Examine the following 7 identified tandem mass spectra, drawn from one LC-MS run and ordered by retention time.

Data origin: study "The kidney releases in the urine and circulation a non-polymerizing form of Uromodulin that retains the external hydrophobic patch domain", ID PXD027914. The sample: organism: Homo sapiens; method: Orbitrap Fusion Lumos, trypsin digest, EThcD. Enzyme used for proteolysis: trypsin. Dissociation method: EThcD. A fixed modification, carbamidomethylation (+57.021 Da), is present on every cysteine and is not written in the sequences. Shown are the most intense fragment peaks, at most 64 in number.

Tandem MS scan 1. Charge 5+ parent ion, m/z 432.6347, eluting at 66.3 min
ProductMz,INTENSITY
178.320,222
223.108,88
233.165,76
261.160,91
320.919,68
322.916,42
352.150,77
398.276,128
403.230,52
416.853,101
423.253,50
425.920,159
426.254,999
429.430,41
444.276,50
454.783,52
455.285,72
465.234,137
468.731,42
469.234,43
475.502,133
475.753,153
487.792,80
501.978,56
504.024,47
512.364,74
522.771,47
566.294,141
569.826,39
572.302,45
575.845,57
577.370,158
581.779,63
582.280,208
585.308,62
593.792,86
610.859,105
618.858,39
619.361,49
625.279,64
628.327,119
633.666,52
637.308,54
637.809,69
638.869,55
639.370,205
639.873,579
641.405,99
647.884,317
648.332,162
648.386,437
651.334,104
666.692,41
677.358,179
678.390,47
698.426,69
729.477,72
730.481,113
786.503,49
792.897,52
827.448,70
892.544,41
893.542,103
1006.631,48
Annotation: y(17)+++ = 633.67, z(10)++ = 593.79, z(11)++ +S = 637.31, z(17)+++ = 628.33, b(2) +FL = 261.16, c(5) = 577.37, c(8)++ +RPG = 444.28, c(9)++ +S = 487.79, c(11)++ +YV = 618.86, c(16)+++ = 585.31, c(18)+++ +IY = 677.36, a(2) = 233.17, c(11)++ isotope = 619.36, z(11)++ isotope = 637.81
Sequence: FLSVLRPGSYVAHDHGIYK [90%]
Precursor error: +2.2 ppm
Bond coverage: 7 of 18
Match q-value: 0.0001
Stretches of unproven order: F1-L2, S3-L5, R6-G8, Y10-V11, A12-G16, I17-Y18

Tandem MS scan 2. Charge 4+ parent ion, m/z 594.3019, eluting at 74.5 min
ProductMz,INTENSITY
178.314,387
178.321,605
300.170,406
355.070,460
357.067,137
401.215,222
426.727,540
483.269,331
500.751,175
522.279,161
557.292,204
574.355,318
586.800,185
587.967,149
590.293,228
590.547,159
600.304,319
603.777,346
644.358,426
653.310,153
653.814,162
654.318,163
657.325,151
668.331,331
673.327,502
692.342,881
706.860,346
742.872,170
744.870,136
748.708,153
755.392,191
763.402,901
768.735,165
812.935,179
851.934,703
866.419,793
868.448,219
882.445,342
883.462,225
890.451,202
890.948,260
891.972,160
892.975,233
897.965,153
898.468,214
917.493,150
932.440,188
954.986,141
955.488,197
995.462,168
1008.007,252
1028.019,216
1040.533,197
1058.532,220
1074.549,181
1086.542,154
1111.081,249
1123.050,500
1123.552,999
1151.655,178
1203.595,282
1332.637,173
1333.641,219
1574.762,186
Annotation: y(12)++ = 744.87, y(18)+++ = 692.34, z(6) = 673.33, z(7)++ +K = 401.22, z(9)++ +LE = 522.28, z(10)++ +E = 586.80, z(11)++ +Y = 668.33, z(15)++ = 866.42, z(19)++ = 1086.54, b(2) +WL = 300.17, c(5) = 644.36, c(9) = 1040.53, c(10) +Y = 1203.60, c(11) +E = 1332.64, c(13) +LE = 1574.76, c(14)++ +K = 851.93, c(17)++ +NPT = 1008.01, c(18)++ +T = 1058.53, c(19)++ +E = 1123.05, y(5)-H2O = 557.29, c(19)++ isotope = 1123.55, c(11) isotope = 1333.64
Sequence: WLPVMATSHYELEKNPTTEK [99%]
Precursor error: +4.6 ppm
Bond coverage: 12 of 19
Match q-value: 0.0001
Stretches of unproven order: P3-M5, A6-S8, L12-E13, N15-T17

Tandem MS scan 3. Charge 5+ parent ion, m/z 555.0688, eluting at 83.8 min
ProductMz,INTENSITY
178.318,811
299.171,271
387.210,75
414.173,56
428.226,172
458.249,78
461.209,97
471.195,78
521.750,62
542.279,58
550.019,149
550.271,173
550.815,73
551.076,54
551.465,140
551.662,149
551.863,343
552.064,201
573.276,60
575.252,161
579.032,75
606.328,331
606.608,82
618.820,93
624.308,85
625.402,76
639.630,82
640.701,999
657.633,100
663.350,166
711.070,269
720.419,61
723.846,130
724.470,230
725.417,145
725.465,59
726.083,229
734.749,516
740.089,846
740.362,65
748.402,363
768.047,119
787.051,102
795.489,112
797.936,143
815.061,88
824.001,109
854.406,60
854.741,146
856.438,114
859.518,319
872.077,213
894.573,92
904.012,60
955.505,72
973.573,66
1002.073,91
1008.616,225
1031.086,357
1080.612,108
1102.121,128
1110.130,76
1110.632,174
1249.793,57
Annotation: y(5) = 461.21, y(6) +N = 575.25, y(16)++ = 854.41, z(9) = 856.44, z(10) +V = 955.51, z(22)+++ = 768.05, z(23)+++ +G = 787.05, b(19)+++ = 657.63, c(4) = 414.17, c(5) +G = 471.20, c(14)++ = 723.85, c(17)+++ +CPN = 606.61, c(18)+++ +V = 639.63, c(26)+++ = 872.08, parent-H2O^5 = 551.47, parent-NH3^5 = 551.66, parent-NH3^5 isotope = 551.86, parent-NH3^5 2nd isotope = 552.06
Sequence: HGDSGAAHFIAEHVCPNVAIINGGDGR [90%]
Precursor error: +3.0 ppm
Bond coverage: 10 of 26
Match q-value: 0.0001
Stretches of unproven order: H1-S4, A6-A11, E12-V14, C15-N17, G23-G26

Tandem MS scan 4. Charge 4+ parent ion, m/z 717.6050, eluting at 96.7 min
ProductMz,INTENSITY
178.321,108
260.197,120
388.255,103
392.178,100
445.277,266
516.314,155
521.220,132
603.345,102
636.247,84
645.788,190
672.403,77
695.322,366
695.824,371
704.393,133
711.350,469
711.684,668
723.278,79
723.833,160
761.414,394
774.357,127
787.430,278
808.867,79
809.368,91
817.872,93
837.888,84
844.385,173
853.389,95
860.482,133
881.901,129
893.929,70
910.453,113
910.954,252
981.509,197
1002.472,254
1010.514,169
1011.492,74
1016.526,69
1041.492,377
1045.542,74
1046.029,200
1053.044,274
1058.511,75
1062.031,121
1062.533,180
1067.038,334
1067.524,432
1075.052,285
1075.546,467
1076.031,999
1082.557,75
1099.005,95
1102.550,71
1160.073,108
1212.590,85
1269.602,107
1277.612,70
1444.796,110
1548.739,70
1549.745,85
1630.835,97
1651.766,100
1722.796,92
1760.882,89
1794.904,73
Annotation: y(24)++ = 1277.61, z(17)++ = 893.93, z(20)++ +HGT = 1041.49, z(21)++ +D = 1099.01, z(24)++ +DLL = 1269.60, c(6) = 672.40, c(7) +D = 787.43, c(9) +HG = 981.51, c(10) +T = 1082.56, c(19)++ = 1016.53, c(21)++ +DG = 1102.55
Sequence: ANKDLLDHGTLYVAIFDAGDGNADHPK [90%]
Precursor error: +0.8 ppm
Bond coverage: 7 of 26
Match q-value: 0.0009
Stretches of unproven order: A1-K3, D4-L6, H8-G9, L11-G19, D20-G21, N22-K27
Probable second peptide in the scan: SGETEDSTIADLAVGTSAGQIK, 3+, precursor 717.35. Ions: y(2) = 260.20, y(3) = 388.26, y(4) = 445.28, y(5) = 516.31, y(6) = 603.35, y(7) = 704.39, y(8) = 761.41, y(9) = 860.48, y(15) = 1444.80

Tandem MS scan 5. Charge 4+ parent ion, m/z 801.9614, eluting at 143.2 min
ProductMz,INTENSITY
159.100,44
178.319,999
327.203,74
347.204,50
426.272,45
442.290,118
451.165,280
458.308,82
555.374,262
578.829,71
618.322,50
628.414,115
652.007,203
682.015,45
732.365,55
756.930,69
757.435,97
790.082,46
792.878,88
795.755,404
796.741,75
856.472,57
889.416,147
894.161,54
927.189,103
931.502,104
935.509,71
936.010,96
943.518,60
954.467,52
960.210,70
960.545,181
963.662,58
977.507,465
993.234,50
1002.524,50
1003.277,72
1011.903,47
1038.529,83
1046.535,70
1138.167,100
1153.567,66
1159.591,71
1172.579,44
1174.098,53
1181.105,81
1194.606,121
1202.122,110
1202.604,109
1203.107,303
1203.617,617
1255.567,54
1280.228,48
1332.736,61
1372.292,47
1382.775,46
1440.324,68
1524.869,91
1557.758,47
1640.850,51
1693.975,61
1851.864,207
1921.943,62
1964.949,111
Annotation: y(16)++ = 943.52, y(23)+++ = 856.47, y(24)+++ +I = 894.16, y(25)+++ +V = 927.19, y(26)+++ +V = 960.21, y(27)+++ +V = 993.23, y(28)++ +A = 1524.87, z(1) +R = 159.10, z(8) = 931.50, z(10)++ +KP = 578.83, z(13)++ +DKL = 756.93, z(16)++ +EVE = 935.51, z(24)++ = 1332.74, b(4) = 327.20, b(5) +V = 426.27, b(19)++ = 960.55, c(17) = 1693.98, c(22)++ = 1138.17, c(27)++ = 1440.32, c(5)-H = 442.29, z(13)++ isotope = 757.44, z(16)++ isotope = 936.01
Sequence: GVAVVVIPGDVSLLEVEDKLKPWPALHAPR [90%]
Precursor error: +2.9 ppm
Bond coverage: 13 of 29
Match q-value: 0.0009
Stretches of unproven order: G1-V2, P8-L14, E15-E17, D18-K19, K21-P22, W23-H27, A28-P29

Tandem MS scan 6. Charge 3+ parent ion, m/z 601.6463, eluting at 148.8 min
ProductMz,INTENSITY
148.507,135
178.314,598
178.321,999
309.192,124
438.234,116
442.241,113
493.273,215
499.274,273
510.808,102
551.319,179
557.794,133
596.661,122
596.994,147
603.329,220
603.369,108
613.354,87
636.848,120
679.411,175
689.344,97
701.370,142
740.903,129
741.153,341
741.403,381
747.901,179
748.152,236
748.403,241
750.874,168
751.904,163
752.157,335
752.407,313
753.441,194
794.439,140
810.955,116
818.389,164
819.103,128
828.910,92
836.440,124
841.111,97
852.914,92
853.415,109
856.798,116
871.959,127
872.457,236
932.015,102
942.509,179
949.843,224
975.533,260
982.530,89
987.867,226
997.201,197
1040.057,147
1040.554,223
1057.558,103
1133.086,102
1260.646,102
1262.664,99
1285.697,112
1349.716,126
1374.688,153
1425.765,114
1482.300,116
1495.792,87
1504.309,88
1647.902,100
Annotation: y(6) = 689.34, y(7) +E = 818.39, z(15)++ = 836.44, b(8) = 872.46, c(11) = 1260.65, c(12) +N = 1374.69
Sequence: DQAM(ox)ILALLEENDLAK [90%]
Precursor error: +2.2 ppm
Bond coverage: 6 of 15
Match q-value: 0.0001
Stretches of unproven order: Q2-L8, D13-K16

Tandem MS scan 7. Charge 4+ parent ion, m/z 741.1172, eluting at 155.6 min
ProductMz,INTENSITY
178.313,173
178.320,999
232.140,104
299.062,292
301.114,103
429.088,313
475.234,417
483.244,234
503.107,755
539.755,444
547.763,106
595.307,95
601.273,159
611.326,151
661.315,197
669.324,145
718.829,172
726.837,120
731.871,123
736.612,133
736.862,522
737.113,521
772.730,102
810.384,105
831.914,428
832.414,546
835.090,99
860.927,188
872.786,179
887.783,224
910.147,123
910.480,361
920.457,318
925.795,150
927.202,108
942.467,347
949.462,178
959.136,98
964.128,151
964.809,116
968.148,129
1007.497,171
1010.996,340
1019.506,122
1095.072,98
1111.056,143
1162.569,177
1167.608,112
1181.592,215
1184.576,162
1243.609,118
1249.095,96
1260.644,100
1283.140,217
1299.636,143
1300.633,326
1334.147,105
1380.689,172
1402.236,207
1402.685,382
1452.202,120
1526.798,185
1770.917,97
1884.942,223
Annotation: y(5) = 611.33, y(8)++ +QPE = 483.24, y(9)++ +E = 547.76, y(11)++ +KD = 669.32, y(12)++ +D = 726.84, y(23)+++ = 887.78, y(24)+++ +N = 925.80, z(5) = 595.31, z(8) +QPE = 949.46, z(8)++ = 475.23, z(9)++ +E = 539.76, z(11)++ +KD = 661.32, z(12)++ +D = 718.83, z(14)++ +LI = 831.91, z(18)++ = 1011.00, z(21)++ +LVE = 1181.59, z(24)+++ +NPW = 920.46, b(3) +ADN = 301.11, c(5) = 601.27, c(8) +LVE = 942.47, c(11) +MVA = 1243.61, c(12) +G = 1300.63, c(14) +LI = 1526.80, c(17) +DKD = 1884.94, c(18)++ +E = 1007.50, c(21)++ +QPE = 1184.58, c(22)++ +E = 1249.10, c(24)++ +VA = 1334.15, c(25)++ +H = 1402.69, parent-H2O++++ = 736.61, parent-NH3++++ = 736.86, parent-NH3++++ isotope = 737.11, z(14)++ isotope = 832.41
Sequence: ADNPWLVEMVAGLIDKDEQPEEVAHR [99%]
Precursor error: +2.0 ppm
Bond coverage: 14 of 25
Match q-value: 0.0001
Stretches of unproven order: A1-D2, P4-W5, L6-E8, M9-A11, K16-D17, Q19-E21, V23-A24